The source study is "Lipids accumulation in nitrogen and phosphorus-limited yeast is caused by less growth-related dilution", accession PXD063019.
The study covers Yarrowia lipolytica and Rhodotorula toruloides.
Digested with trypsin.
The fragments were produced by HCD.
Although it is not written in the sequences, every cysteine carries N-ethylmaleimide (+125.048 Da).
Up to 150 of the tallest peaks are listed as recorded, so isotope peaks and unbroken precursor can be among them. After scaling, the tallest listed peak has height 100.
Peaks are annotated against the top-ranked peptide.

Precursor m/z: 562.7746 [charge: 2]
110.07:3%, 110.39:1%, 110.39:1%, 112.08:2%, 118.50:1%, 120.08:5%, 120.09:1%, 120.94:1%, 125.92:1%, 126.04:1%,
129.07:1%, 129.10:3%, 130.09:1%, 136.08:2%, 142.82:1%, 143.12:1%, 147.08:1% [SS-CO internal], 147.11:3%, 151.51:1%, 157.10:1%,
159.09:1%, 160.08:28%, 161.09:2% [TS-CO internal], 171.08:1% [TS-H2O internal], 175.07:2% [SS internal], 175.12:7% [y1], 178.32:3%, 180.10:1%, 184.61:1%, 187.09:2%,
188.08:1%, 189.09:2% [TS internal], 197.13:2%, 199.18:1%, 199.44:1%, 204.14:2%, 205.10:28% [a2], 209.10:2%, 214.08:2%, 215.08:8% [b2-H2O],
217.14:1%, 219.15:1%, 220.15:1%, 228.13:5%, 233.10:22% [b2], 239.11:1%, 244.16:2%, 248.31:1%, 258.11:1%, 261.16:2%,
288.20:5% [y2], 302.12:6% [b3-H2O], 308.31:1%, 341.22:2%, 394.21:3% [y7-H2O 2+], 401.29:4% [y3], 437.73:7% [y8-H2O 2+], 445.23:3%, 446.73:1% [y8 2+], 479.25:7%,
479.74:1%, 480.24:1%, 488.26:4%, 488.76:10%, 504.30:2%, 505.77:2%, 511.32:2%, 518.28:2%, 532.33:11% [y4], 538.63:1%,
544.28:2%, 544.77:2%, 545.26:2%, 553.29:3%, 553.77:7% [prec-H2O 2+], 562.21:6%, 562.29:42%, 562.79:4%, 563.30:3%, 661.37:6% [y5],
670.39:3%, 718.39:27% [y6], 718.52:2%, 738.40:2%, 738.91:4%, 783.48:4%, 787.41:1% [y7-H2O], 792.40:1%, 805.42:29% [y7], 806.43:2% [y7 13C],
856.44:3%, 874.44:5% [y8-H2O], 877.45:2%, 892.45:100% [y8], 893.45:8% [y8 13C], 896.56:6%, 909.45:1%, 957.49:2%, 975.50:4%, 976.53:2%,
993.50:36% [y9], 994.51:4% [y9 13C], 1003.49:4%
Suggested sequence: MTSSGEMILR
Chance of being right: 0.99
Calculated monoisotopic mass: 1123.5366 Da | Precursor mass error: -1.7 ppm | Share of listed intensity explained: 58% | Backbone bonds with an ion: 9 of 9 | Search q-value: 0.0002 | Neutral mass: 1123.535 Da